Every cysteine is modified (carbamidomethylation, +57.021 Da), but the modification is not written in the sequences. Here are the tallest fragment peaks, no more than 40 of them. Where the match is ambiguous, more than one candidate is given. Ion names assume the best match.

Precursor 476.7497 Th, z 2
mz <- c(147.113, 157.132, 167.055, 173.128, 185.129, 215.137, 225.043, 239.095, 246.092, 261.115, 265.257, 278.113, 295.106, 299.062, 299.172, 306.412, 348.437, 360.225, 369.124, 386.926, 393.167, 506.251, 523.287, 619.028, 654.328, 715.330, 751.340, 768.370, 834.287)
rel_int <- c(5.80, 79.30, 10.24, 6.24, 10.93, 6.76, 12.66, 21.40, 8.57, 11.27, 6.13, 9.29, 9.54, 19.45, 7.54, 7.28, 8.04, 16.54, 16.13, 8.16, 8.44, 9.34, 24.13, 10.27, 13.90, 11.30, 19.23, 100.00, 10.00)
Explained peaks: 147.11 [y1] | 157.13 [a2] | 185.13 [b2] | 246.09 [int NM] | 278.11 [int YN] | 299.17 [b3] | 360.23 [y3] | 523.29 [y4] | 654.33 [y5] | 751.34 [y6-NH3] | 768.37 [y6]
Possible peptides: {"AINMYNVK": 0.99}
Modified residues: none | Molecular formula: C42H69N11O12S | Calculated monoisotopic mass: 951.4848 Da | Mass error: +0.1 ppm | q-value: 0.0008 | Measured neutral mass: 951.485 Da | Order not shown by the fragments: A1-I2, N6-V7

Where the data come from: The sample was prepared from Arabidopsis thaliana. For digestion, trypsin was used.